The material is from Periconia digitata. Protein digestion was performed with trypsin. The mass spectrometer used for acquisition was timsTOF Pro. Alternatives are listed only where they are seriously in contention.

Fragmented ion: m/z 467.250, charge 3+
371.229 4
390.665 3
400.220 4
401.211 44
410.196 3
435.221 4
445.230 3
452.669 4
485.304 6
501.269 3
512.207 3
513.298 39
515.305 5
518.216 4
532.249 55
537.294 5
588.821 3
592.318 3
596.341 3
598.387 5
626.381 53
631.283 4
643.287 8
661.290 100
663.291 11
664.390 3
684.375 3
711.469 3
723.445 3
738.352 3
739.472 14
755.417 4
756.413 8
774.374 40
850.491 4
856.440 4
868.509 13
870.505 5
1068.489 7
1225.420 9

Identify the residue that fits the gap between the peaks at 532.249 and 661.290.
Peak-to-peak difference 129.041; matches glutamate (E), residue mass 129.043.

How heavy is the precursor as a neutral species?
Evaluating 3 × (m/z − 1.00728) gives 1398.728 Da.

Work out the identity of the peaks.
m/z 401.211: y(3) +PER
m/z 532.249: y(4) +M
m/z 661.290: y(5) +E
m/z 774.374: y(6) +L
m/z 513.298: b(5)
m/z 626.381: b(6) +I
m/z 868.509: b(8) +LE
m/z 643.287: y(5)-H2O
m/z 850.491: b(8)-H2O
m/z 485.304: a(5)
m/z 598.387: a(6)

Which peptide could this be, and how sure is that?
- KEAALILEMPER: 99%